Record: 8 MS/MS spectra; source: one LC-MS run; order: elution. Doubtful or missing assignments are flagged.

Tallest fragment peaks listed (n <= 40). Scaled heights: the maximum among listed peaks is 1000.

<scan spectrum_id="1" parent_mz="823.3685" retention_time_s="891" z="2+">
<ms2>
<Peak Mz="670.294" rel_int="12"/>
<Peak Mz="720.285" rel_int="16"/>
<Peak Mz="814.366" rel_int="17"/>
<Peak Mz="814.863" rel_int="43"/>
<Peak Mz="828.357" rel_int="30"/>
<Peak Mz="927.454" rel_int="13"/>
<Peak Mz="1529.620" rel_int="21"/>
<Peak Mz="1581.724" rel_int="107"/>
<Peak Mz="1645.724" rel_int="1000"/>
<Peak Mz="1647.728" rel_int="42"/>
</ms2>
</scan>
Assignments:
670.294: y6
828.357: y8 +GT
927.454: y9 +V
814.366: precursor-H2O²⁺
814.863: precursor-NH3²⁺
Possible peptides:
  M(ox)KENAEVGTTSN(deam)GYK	low
  M(ox)KEN(deam)AEVGTTSNGYK	very low
Too few site-determining ions to place the modification firmly.
Precursor neutral mass: 1644.722 Da

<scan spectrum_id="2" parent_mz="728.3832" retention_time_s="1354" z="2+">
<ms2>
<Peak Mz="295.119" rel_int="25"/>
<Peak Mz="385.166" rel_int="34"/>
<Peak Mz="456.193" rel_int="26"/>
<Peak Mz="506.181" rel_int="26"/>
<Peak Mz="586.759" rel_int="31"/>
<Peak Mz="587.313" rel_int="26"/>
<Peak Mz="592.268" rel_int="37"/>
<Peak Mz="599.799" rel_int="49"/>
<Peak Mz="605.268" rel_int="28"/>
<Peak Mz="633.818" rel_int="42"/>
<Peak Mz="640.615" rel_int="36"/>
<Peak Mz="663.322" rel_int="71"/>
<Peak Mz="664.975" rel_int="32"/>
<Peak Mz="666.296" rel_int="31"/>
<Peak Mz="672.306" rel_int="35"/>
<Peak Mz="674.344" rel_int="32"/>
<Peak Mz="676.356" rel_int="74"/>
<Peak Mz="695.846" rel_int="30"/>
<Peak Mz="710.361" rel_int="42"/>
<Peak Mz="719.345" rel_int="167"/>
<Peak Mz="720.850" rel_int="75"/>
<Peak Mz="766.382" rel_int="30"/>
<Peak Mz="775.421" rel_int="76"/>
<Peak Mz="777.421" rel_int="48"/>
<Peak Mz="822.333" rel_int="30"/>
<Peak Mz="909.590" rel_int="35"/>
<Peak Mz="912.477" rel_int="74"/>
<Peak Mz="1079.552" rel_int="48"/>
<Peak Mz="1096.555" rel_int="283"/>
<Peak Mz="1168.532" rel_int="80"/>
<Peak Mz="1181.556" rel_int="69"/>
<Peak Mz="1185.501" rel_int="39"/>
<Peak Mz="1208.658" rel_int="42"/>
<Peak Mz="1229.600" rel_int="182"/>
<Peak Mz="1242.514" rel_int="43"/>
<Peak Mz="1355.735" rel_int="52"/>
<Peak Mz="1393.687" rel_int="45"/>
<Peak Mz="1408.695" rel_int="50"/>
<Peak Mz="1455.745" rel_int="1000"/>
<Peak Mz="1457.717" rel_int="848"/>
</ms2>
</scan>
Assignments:
676.356: y6
775.421: y7 +V
912.477: y8 +H
1229.600: y10 +DW(ox)
1181.556: b10
587.313: y5-H2O
1096.555: y9-H2O
663.322: b5-H2O
1455.745: precursor
Possible peptides:
  ILDW(ox)HVANTDKK	low
Precursor neutral mass: 1454.752 Da

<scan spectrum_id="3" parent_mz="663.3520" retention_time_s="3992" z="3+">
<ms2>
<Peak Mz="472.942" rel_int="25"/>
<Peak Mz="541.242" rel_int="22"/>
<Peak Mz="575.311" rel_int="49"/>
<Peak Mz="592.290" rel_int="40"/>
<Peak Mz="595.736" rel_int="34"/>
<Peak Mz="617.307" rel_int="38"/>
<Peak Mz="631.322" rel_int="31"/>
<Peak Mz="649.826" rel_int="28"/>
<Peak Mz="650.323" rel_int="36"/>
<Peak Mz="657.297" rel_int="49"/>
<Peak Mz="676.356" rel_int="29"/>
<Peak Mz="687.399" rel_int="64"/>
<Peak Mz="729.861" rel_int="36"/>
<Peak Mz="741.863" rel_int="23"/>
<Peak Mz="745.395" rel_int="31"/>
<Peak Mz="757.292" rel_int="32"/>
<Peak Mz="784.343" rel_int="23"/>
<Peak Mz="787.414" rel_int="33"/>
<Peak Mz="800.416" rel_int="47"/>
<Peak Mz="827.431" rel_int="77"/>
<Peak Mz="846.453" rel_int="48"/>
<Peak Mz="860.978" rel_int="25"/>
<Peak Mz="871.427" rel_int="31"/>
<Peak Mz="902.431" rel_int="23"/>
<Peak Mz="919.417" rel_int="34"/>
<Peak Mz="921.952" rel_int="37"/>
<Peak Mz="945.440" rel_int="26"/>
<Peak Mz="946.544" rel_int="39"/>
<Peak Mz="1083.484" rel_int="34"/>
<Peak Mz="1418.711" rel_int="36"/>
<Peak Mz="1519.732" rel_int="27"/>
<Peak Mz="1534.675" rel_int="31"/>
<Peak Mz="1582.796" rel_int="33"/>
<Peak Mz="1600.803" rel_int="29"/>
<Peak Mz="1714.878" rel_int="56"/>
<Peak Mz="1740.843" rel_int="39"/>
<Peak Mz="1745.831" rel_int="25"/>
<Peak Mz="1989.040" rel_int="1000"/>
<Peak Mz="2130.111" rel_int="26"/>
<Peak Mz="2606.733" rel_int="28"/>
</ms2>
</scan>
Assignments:
687.399: y6
945.440: b8
800.416: b14²⁺
1582.796: b14-NH3
Possible peptides:
  VFDRPTNDKDLLANIEK	low
Precursor neutral mass: 1987.034 Da

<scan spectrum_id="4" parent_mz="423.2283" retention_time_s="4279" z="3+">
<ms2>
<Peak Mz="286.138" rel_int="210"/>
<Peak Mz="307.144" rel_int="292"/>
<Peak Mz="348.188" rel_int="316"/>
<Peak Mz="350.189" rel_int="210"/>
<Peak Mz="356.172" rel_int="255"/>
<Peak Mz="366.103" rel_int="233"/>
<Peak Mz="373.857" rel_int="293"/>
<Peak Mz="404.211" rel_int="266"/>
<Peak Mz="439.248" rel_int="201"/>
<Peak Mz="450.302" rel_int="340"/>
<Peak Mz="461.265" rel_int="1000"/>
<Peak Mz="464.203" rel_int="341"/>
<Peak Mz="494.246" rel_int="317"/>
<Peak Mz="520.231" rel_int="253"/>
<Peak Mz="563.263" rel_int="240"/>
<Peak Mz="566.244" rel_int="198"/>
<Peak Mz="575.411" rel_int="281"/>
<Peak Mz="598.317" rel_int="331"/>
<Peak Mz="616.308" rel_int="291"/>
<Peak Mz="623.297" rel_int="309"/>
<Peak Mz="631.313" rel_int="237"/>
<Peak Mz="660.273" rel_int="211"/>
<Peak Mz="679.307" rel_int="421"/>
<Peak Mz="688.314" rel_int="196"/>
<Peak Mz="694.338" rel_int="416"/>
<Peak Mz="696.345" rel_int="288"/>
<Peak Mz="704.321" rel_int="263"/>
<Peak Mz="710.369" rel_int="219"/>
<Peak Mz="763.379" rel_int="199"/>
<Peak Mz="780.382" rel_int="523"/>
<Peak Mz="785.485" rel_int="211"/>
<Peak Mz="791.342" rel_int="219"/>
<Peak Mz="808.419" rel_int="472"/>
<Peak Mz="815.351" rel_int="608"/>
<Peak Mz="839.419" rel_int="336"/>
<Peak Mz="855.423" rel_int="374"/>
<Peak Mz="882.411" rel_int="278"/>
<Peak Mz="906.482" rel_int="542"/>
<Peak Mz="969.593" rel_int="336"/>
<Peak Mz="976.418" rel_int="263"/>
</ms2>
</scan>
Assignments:
348.188: y3 +NSK
461.265: y4 +L
494.246: b4
623.297: b5 +E
694.338: b6 +A
404.211: b7²⁺ +L
Possible peptides:
  LKDLEALLNSK and an aluminium ion in place of three protons (+23.958 Da), position not fixed by the fragments	fairly high
Species: Homo sapiens
Precursor neutral mass: 1266.663 Da

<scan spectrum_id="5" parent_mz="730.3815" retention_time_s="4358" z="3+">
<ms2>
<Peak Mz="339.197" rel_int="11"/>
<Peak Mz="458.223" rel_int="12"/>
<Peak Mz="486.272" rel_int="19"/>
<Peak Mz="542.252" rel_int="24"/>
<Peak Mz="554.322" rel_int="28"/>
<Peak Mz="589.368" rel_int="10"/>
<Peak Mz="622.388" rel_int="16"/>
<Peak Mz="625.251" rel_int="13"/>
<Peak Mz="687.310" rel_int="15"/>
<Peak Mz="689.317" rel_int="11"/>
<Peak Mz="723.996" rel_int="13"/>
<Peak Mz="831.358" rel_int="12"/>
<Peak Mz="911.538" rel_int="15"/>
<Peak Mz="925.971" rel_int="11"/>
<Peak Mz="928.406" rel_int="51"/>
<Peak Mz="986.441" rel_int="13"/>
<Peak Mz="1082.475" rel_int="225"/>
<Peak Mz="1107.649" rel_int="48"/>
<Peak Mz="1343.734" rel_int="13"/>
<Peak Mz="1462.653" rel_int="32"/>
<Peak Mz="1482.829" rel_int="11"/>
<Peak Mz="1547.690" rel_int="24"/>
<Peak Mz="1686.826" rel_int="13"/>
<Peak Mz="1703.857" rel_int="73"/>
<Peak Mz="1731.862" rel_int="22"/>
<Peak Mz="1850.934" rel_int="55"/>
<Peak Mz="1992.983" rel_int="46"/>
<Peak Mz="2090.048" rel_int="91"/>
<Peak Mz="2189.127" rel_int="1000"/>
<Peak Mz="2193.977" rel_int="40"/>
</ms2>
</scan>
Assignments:
687.310: y7
831.358: y9 +GS
928.406: y10 +P
1082.475: y12 +PG
1703.857: y18
1850.934: y19 +F
925.971: y19²⁺
1992.983: y21 +AA
2090.048: y22 +P
339.197: b4
486.272: b5 +F
911.538: b9
1107.649: b11 +PV
554.322: b11²⁺
1731.862: b19
1686.826: y18-NH3
2189.127: precursor
622.388: internal PTKVPV
Possible peptides:
  VPAAFPTKVPVPGPGSGGN(deam)GPER	medium
Precursor neutral mass: 2188.123 Da

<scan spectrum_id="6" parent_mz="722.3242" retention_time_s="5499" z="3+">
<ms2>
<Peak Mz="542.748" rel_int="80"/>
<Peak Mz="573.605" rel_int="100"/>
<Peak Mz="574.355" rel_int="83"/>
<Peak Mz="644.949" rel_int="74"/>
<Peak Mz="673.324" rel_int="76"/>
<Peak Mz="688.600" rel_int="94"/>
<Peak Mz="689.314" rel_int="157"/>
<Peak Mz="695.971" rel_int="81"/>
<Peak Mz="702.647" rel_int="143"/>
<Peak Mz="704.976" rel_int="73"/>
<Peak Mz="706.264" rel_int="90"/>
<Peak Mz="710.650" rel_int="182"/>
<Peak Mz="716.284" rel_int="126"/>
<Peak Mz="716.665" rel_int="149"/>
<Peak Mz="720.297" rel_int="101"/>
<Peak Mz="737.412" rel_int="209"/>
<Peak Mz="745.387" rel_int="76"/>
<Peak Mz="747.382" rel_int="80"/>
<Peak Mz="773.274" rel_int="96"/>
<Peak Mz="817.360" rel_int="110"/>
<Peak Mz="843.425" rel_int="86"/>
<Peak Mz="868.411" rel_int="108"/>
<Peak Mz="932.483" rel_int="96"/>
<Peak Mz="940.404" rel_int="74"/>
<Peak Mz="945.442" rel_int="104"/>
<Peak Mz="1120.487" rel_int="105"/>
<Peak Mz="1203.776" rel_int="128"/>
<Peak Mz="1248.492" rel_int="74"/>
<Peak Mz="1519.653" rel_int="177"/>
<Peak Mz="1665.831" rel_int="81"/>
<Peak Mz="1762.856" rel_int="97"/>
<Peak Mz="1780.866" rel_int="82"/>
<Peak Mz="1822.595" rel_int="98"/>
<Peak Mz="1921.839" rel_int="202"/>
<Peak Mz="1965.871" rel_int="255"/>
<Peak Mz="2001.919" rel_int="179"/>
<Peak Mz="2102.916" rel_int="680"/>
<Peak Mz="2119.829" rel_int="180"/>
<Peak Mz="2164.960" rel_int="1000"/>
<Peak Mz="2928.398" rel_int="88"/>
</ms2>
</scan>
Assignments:
574.355: y5
737.412: y6 +Y
1519.653: y12
1965.871: y15 +WFI
716.665: precursor-NH3³⁺
Possible peptides:
  QAWFIENEEQEYVQTVK plus an aluminium ion in place of three protons (+23.958 Da), site not determined	low
Precursor neutral mass: 2163.951 Da

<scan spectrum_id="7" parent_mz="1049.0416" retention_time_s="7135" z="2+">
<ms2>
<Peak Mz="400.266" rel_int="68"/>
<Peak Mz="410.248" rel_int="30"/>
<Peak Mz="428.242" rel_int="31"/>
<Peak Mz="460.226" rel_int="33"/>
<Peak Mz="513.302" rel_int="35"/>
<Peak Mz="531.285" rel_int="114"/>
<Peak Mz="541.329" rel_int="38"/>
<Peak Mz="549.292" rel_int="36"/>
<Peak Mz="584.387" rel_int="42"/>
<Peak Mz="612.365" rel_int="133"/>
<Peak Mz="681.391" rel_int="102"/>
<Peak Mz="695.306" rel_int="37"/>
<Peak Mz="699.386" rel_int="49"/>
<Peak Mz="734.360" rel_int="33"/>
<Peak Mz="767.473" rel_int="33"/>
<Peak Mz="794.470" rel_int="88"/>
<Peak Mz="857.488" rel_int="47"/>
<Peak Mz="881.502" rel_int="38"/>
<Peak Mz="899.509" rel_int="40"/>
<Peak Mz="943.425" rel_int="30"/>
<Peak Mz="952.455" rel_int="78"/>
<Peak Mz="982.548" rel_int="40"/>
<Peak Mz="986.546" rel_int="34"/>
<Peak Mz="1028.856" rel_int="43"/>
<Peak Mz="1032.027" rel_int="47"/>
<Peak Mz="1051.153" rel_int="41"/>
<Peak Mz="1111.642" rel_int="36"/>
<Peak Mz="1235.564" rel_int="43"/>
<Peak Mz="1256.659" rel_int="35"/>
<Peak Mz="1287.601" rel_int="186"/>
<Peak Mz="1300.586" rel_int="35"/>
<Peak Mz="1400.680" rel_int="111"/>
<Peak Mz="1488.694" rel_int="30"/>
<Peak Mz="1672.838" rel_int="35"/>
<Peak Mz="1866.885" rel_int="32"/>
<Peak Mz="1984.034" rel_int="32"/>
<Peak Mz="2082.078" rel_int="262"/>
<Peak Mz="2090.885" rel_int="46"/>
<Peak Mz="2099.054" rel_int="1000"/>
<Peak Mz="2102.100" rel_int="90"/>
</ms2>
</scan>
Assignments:
428.242: b5
541.329: b6 +L
612.365: b7 +A
899.509: b10 +SLS
734.360: y12-H2O²⁺
681.391: b8-H2O
794.470: b9-H2O
881.502: b10-H2O
982.548: b11-H2O
Possible peptides:
  IGGSILASLSTFQQM(ox)WITK	medium
  IGGSILASLSTFQQMW(ox)ITK	very low
Too few site-determining ions to place the modification firmly.
Species: Homo sapiens
Precursor neutral mass: 2096.069 Da

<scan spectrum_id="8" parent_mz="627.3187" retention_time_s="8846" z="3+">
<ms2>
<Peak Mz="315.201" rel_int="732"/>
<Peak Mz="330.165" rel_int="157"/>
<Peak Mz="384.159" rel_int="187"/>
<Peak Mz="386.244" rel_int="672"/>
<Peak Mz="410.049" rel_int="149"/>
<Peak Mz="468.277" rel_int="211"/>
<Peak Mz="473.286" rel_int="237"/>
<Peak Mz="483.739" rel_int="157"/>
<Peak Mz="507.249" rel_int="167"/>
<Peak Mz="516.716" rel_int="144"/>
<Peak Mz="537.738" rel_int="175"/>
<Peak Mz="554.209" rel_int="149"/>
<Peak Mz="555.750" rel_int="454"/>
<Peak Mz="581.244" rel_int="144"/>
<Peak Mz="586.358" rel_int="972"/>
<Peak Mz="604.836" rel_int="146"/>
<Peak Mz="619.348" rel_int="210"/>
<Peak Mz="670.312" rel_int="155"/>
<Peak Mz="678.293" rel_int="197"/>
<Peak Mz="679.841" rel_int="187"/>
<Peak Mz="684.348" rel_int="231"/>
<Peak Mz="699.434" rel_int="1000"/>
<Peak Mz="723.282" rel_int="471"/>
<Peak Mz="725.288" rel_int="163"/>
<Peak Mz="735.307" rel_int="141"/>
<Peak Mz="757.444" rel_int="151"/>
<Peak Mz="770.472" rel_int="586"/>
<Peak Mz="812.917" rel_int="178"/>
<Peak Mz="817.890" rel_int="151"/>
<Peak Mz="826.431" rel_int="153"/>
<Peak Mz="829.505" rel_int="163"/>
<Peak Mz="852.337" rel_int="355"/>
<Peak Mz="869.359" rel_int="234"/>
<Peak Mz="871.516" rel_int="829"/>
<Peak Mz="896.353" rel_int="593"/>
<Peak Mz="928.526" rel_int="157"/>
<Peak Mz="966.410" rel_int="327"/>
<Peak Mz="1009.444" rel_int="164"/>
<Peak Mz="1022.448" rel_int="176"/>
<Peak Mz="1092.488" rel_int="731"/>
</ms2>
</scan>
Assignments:
315.201: y3 +PAK
386.244: y4 +A
586.358: y6 +LS
699.434: y7 +I
770.472: y8 +A
871.516: y9 +T
330.165: b3 +TLD
896.353: b8
1009.444: b9 +L
1092.488: b10-H2O
Possible peptides:
  TLDNLADELTAILSAPAK plus an aluminium ion in place of three protons (+23.958 Da), site not determined	low
Precursor neutral mass: 1878.934 Da

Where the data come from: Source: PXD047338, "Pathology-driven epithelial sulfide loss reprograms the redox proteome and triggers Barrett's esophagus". Derived from Homo sapiens. Conditions of this sample: material: esophageal biopsy. Proteins were subjected to digestion with trypsin. Instrument for these spectra: timsTOF Pro 2.